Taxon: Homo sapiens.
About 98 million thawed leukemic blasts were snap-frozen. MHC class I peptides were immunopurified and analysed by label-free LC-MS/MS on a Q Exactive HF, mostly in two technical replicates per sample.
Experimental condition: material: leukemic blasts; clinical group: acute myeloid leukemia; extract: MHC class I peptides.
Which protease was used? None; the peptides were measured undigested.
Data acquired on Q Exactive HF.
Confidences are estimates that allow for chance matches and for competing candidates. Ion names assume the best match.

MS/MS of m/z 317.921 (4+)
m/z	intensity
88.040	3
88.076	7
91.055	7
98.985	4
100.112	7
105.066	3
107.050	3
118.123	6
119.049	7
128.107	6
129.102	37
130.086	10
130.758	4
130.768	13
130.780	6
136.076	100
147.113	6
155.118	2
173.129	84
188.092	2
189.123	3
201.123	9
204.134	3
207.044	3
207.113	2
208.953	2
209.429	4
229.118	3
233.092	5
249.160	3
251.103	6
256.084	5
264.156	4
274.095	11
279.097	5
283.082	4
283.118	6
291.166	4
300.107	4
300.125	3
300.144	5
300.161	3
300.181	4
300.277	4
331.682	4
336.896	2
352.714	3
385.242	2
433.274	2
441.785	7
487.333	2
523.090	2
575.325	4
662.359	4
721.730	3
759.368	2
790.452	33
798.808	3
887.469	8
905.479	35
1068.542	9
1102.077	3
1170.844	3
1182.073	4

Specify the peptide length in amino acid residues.
The peptide has 11 residues.

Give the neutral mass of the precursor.
Computed: 1267.655 Da. Method: (m/z − 1.00728) × 4.

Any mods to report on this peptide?
No modifications to list.

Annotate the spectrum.
mz,ion
147.113,y1
204.134,y2
291.166,y3
575.325,y5
790.452,y7
264.156,y7+++
905.479,y8
1068.542,y9
201.123,b2
129.102,y1-H2O
130.086,y1-NH3
887.469,y8-H2O
173.129,a2
251.103,internal YD-CO
279.097,internal YD
88.040,immonium D
136.076,immonium Y

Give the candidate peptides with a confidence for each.
SIYDSKRQSGK
ID confidence: 0.99

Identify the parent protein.
Double-stranded RNA-specific adenosine deaminase (ADAR, P55265), residues 1110 to 1120.

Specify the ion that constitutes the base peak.
The peak at m/z 136.076 is immonium Y: the immonium ion of tyrosine.